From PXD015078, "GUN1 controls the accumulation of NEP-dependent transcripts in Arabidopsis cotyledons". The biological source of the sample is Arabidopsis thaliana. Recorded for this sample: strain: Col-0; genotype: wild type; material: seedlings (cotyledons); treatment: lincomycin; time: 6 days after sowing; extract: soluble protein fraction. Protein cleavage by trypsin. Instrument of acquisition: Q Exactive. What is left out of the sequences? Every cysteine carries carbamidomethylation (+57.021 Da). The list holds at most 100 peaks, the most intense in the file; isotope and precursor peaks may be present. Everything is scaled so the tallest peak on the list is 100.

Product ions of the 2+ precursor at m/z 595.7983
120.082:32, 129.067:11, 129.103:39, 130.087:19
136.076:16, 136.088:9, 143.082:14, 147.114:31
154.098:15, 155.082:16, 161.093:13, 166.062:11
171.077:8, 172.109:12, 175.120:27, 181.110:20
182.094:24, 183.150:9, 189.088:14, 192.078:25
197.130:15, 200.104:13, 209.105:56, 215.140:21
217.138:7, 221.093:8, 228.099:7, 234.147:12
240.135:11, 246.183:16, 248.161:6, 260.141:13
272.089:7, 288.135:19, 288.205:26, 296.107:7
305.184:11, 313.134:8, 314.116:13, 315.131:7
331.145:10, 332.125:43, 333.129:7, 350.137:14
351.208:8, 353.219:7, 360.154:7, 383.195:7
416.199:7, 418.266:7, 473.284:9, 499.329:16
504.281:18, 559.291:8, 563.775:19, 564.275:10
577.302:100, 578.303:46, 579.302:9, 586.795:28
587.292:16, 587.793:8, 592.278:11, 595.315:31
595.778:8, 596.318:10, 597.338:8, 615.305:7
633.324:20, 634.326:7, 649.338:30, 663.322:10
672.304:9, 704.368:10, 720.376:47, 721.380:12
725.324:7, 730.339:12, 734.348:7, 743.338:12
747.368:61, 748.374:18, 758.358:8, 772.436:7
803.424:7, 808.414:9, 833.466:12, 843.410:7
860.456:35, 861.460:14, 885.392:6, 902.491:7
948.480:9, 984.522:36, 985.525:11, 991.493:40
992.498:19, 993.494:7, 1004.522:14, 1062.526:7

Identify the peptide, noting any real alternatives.
QAMLNESEIR - confident, 99%

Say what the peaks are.
y6 = 747.368 | y8 = 991.493 | y7 = 860.456 | precursor-H2O++ = 586.795 | y1 = 175.120 | y2 = 288.205 | b2-H2O = 182.094 | y5 = 633.324 | y8 iso1 = 992.498 | y6 iso1 = 748.374 | y4 = 504.281 | precursor-H2O++ iso1 = 587.292 | y7 iso1 = 861.460 | b3-NH3 = 314.116 | b2 = 200.104 | y6-NH3 = 730.339 | a2 = 172.109 | b3 = 331.145 | precursor-H2O++ iso2 = 587.793 | b3-H2O = 313.134 | y8 iso2 = 993.494 | y9 = 1062.526 | y5 iso1 = 634.326

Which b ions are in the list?
b2 and b3.

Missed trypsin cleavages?
No site was missed.

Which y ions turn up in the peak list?
y1, y2, y4, y5, y6, y7, y8 and y9.